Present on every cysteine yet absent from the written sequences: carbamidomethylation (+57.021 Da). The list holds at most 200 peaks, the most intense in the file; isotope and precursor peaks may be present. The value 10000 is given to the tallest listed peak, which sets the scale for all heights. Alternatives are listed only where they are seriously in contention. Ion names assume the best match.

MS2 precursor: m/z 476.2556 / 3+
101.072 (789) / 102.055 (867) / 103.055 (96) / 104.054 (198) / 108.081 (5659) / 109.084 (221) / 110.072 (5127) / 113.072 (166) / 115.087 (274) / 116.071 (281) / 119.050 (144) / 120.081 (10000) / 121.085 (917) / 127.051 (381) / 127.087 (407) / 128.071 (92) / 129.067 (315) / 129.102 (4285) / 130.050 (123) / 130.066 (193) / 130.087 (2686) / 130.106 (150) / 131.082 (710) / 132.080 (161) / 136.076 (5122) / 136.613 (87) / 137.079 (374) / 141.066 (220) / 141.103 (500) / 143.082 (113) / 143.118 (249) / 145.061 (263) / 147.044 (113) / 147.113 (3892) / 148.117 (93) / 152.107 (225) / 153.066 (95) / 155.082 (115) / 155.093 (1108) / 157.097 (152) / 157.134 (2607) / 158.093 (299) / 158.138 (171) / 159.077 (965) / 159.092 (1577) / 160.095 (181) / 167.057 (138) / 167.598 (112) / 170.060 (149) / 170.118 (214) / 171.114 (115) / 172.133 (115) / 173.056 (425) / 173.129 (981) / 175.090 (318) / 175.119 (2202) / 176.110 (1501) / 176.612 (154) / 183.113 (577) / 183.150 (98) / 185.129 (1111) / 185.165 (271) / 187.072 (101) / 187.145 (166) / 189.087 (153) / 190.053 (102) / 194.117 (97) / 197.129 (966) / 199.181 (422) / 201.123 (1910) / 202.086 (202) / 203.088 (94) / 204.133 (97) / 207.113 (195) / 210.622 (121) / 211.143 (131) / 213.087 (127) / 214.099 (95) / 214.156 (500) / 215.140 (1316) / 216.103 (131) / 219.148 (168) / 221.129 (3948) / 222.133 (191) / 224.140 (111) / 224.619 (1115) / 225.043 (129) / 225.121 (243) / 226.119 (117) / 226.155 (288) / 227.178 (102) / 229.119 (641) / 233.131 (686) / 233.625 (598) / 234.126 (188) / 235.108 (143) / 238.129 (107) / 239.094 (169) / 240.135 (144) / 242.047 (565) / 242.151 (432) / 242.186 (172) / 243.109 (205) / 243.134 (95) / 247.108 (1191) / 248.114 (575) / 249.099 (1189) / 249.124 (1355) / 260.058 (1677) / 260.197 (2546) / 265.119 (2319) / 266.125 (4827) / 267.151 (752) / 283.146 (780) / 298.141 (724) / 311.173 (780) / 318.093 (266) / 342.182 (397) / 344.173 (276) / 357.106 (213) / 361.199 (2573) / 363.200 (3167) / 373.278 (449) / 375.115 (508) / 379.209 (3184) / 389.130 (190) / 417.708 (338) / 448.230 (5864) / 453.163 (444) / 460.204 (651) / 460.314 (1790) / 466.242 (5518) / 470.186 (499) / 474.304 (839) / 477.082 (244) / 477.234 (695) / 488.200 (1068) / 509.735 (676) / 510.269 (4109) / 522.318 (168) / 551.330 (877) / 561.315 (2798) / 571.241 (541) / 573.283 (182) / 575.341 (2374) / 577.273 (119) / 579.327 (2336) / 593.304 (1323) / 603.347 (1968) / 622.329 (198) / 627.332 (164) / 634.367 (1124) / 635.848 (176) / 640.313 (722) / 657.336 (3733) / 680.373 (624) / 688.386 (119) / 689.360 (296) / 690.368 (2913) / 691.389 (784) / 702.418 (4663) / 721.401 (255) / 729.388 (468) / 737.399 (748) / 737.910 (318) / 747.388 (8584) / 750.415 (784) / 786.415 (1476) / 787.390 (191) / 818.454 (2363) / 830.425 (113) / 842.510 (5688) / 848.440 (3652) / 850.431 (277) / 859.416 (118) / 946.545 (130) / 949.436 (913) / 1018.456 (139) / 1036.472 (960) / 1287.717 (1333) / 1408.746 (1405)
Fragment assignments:
m/z 101.07: immonium Q
m/z 110.07: immonium H
m/z 129.10: y1-H2O
m/z 130.09: y1-NH3
m/z 147.11: y1
m/z 148.12: y1 13C
m/z 187.15: y3++
m/z 224.62: b4-H2O++
m/z 225.12: b4-H2O++ 13C
m/z 233.63: b4++
m/z 234.13: b4++ 13C
m/z 238.13: a2
m/z 242.19: y2-H2O
m/z 249.10: b2-NH3
m/z 260.20: y2
m/z 266.13: b2
m/z 318.09: DDS internal
m/z 361.20: b3-H2O
m/z 373.28: y3
m/z 375.12: GDDS internal
m/z 379.21: b3
m/z 389.13: TGDD internal
m/z 417.71: b8-H2O++
m/z 448.23: b4-H2O
m/z 460.31: y4
m/z 466.24: b4
m/z 551.33: a5
m/z 561.32: b5-H2O
m/z 575.34: y5
m/z 579.33: b5
m/z 680.37: b6
m/z 690.37: y6
m/z 737.40: b7
m/z 747.39: y7
m/z 830.43: y8-H2O
m/z 848.44: y8
m/z 949.44: b9-H2O
m/z 1036.47: b10-H2O
Possible peptides:
  HQISLTGDDSLLK 99%
Molecular formula: C61H103N17O22
Calculated monoisotopic mass: 1425.7464 Da
Error: -1.0 ppm
Matched intensity: 40%
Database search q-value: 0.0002
Source protein: Asparagine synthetase a, putative (Tb07.27M11.260, Q57WT9)
Species: Trypanosoma brucei
Precursor neutral mass: 1425.745 Da
Order taken from the database: H1-Q2

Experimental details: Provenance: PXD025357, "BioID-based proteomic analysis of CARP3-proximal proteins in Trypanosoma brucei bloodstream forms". Biological source: Trypanosoma brucei. Experimental condition: material: cells; time: bloodstream form. Protease for the digest: trypsin. The measurements were made on Q Exactive. Multiply charged fragments may be listed at their singly charged m/z, since the data were charge-deconvoluted.